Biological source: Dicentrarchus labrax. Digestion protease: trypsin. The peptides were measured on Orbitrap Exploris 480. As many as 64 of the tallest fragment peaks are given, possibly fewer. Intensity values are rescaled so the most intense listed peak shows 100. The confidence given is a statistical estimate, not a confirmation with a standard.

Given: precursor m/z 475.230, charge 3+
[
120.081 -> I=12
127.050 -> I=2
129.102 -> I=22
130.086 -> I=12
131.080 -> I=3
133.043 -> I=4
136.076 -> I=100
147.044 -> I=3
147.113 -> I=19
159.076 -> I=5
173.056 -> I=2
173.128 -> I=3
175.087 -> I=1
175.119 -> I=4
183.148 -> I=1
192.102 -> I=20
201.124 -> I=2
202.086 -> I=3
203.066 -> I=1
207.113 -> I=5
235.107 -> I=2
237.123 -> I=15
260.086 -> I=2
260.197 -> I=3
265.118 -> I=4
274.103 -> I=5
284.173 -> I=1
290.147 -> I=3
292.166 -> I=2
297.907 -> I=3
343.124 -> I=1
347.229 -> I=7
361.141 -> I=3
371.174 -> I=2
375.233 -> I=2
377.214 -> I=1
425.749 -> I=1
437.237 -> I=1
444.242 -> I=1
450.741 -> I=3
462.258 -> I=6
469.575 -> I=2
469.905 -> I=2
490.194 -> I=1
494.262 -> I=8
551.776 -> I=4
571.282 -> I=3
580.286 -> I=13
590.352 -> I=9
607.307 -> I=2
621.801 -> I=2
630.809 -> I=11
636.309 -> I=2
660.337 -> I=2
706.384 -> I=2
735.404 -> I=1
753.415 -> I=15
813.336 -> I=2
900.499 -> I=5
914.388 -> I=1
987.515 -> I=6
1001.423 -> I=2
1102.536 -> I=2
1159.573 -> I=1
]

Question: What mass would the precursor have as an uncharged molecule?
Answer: From (m/z − 1.00728) × 3 we get 1422.668 Da.

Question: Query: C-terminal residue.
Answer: Lysine, i.e. K.

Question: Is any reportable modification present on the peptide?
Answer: No reportable modification.

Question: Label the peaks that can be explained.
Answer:
- 147.113: y1 +K
- 260.197: y2 +L
- 347.229: y3 +S
- 462.258: y4 +D
- 590.352: y5 +K
- 753.415: y6 +Y
- 377.214: y6^2
- 450.741: y7^2 +F
- 987.515: y8 +S
- 494.262: y8^2
- 1102.536: y9 +D
- 551.776: y9^2
- 1159.573: y10 +G
- 580.286: y10^2
- 630.809: y11^2 +T
- 265.118: b2 +YT
- 129.102: y1-18
- 130.086: y1-17
- 444.242: y4-18
- 735.404: y6-18
- 571.282: y10-18^2
- 621.801: y11-18^2
- 237.123: a2
- 131.080: internal TG-28
- 159.076: internal TG
- 173.056: internal GD
- 173.128: internal SL-28
- 201.124: internal SL
- 203.066: internal DS
- 207.113: internal SF-28
- 235.107: internal SF
- 260.086: internal GDS
- 274.103: internal TGD
- 292.166: internal YK
- 120.081: F immonium
- 136.076: Y immonium

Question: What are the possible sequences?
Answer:
1. YTGDSFYKDSLK (very strong)

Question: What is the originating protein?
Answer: IgD heavy chain transmembrane form (A0A2H4FY98), residues 68 to 79.

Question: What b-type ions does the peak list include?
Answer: b2.

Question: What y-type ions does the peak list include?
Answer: y1, y2, y3, y4, y5, y6, y7, y8, y9, y10 and y11.

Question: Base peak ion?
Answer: What appears at m/z 136.076 is Y immonium, namely the immonium ion of tyrosine.